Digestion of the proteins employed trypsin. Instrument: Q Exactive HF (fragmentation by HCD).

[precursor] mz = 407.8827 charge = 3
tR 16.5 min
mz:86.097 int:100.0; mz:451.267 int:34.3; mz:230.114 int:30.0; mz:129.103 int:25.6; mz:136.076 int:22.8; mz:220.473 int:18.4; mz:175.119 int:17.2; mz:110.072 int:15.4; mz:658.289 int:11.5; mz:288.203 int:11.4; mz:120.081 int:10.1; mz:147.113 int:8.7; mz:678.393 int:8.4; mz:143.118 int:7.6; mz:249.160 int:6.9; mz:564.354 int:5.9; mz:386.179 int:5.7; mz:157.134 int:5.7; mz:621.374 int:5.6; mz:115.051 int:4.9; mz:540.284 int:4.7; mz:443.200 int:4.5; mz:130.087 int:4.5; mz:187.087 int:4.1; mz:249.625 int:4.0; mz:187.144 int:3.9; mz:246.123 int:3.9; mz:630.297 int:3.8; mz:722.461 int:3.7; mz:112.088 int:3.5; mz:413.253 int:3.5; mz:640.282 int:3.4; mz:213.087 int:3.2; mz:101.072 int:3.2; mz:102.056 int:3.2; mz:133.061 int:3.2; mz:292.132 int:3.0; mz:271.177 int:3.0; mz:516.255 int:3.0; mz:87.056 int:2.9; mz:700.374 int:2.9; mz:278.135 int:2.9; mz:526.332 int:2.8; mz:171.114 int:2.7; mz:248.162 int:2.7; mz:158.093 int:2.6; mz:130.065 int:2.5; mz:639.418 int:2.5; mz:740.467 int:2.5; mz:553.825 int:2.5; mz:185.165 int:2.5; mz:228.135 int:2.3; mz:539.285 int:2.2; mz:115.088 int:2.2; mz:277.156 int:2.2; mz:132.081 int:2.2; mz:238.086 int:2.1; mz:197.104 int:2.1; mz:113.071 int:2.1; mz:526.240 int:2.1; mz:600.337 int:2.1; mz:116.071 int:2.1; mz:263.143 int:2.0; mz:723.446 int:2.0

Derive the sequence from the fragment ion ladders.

The 3+ precursor at m/z 407.8827 corresponds to a neutral mass of 1220.626 Da.

We read the y series from the C-terminus, starting from water plus a proton (19.018):
y1 175.119: +156.101 = R
y2 288.203: +113.084 = L/I
y3 451.267: +163.064 = Y
y4 564.354: +113.087 = L/I
y5 621.374: +57.020 = G
y6 678.393: +57.019 = G
Remaining mass between the last y ion and MH+: 543.24 = residues not identified by this step

b ions, from the N-terminus, starting at a proton (1.007):
b ion 386.179: +385.172 = residues not identified by this step
b ion 443.200: +57.021 = G
b ion 658.289: +215.089 = possibly N + T, or Q + S (order not shown)

Across the two ladders, b 443.200 to the complement of y 678.393: 101.05 = T

Result: <385.172>GTGGLYLR, incomplete where a mass is shown. L = Leu or Ile.

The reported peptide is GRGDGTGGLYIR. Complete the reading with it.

385.172 Da is GRGD, whose residues add up to 385.171.
Peptide mass: 1220.626 Da (calculated).

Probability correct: 99%
Annotated peaks:
m/z 86.097: Imm-L/I
m/z 87.056: internal-GG-CO
m/z 112.088: Imm-R-NH3
m/z 115.051: internal-GG
m/z 136.076: Imm-Y
m/z 143.118: internal-GL-CO
m/z 158.093: y1-NH3
m/z 171.114: internal-GL
m/z 175.119: y1
m/z 197.104: b2-NH3
m/z 228.135: internal-GGL
m/z 249.160: internal-LY-CO
m/z 271.177: y2-NH3
m/z 277.156: internal-LY
m/z 288.203: y2
m/z 292.132: b7-H2O^2+
m/z 386.179: b4
m/z 443.200: b5
m/z 451.267: y3
m/z 526.240: b6-H2O
m/z 564.354: y4
m/z 621.374: y5
m/z 630.297: a8
m/z 640.282: b8-H2O
m/z 658.289: b8
m/z 678.393: y6